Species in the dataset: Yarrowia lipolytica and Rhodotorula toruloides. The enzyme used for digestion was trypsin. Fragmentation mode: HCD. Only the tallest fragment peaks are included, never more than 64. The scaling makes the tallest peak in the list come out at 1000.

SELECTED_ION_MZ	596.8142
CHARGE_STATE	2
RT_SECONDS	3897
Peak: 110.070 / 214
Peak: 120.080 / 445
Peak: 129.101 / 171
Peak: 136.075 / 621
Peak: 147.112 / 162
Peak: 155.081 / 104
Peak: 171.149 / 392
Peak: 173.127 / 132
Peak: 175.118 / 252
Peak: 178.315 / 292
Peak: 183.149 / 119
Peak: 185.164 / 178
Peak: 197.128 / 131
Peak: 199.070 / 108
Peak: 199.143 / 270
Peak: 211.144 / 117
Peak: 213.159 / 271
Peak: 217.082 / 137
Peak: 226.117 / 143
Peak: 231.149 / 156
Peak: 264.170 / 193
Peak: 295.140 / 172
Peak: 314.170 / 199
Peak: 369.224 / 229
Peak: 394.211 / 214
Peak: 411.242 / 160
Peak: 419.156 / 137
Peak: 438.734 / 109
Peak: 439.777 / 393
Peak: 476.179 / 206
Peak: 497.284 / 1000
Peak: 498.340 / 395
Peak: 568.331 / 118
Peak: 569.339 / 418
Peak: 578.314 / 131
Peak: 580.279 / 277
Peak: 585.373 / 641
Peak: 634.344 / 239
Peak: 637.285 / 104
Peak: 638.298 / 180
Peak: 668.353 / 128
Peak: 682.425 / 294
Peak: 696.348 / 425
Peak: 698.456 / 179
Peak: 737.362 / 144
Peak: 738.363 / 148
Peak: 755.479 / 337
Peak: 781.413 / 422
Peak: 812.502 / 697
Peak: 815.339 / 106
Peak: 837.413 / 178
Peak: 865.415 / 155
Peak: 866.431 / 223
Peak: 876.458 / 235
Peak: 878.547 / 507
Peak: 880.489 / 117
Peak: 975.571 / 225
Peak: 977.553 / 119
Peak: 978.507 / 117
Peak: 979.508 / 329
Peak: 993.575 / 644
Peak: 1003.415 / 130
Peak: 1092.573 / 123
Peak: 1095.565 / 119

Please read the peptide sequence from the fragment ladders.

The neutral mass of the precursor (m/z 596.8142, 2+) is 1191.614 Da.

With water plus a proton (19.018) as the starting point, the y ladder from the C-terminus reads:
y1 175.118: +156.100 = R
y(n) 497.284: +322.166 = a gap, left open
y(n) 634.344: +137.060 = H
y(n) 781.413: +147.069 = F
y(n) 880.489: +99.076 = V
y(n) 1095.565: +215.076 = a gap, perhaps N + T, or Q + S
Delta mass, final y ion to intact peptide (MH+): 97.06 = P

b series, N-terminal residue first, counted from a proton (1.007):
b2 155.081: +154.074 = a gap, perhaps G + P
b3 226.117: +71.036 = A
b(n) 696.348: +470.231 = a gap, left open

Given the precursor mass, the b ion at 155.081 and the y ion at 1095.565 break bonds that are 57.02 apart: G
Given the precursor mass, the b ion at 226.117 and the y ion at 880.489 break bonds that are 87.02 apart: S

So far the sequence reads PGASVFH<322.166>R, with masses in place of the unread parts.

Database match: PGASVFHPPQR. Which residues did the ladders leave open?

322.166 = PPQ (calculated 322.164)
Whole peptide: calculated 1191.615 Da, measured 1191.614.

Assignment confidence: 0.99
Explained peaks: 110.070 [imm. H] | 120.080 [imm. F] | 155.081 [b2] | 175.118 [y1] | 226.117 [b3] | 295.140 [b4-H2O] | 394.211 [b5-H2O] | 497.284 [y4] | 634.344 [y5] | 668.353 [a7] | 696.348 [b7] | 781.413 [y6] | 880.489 [y7] | 1095.565 [y10]